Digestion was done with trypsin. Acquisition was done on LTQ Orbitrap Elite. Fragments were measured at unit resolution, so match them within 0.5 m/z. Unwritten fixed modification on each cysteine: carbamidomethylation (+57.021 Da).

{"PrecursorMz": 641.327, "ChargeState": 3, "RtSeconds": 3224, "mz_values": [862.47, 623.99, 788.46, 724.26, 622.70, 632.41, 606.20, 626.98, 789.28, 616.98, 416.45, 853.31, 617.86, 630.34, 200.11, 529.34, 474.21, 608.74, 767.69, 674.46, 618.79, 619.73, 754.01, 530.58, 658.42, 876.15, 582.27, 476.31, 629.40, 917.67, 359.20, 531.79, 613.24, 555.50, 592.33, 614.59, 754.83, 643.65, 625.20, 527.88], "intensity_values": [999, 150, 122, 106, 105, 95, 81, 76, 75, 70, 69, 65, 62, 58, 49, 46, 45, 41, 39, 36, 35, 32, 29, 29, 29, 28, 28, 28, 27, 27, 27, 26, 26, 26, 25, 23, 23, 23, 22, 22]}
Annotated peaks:
| m/z | ion |
|---|---|
| 359.20 | y3 +ALR |
| 416.45 | y4 +G |
| 529.34 | y5 +L |
| 658.42 | y6 +E |
| 616.98 | y11++ |
| 674.46 | y12++ +D |
| 724.26 | y13++ +V |
| 788.46 | y14++ +E |
| 200.11 | b2 +AQ |
| 476.31 | b4 +FE |
| 474.21 | b8++ |
| 582.27 | b10++ +TD |
| 754.01 | b13++ +TEL |
| 623.99 | b11-H2O++ |
Leading candidate: AQFEVDTRTDTELGALR
Probability: 0.99
Lower-ranked matches: none close
Chemical formula: C81H132N24O30; Explained intensity: 29%; Cleavages seen: 11 of 16; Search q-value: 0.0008; Precursor neutral mass: 1920.959 Da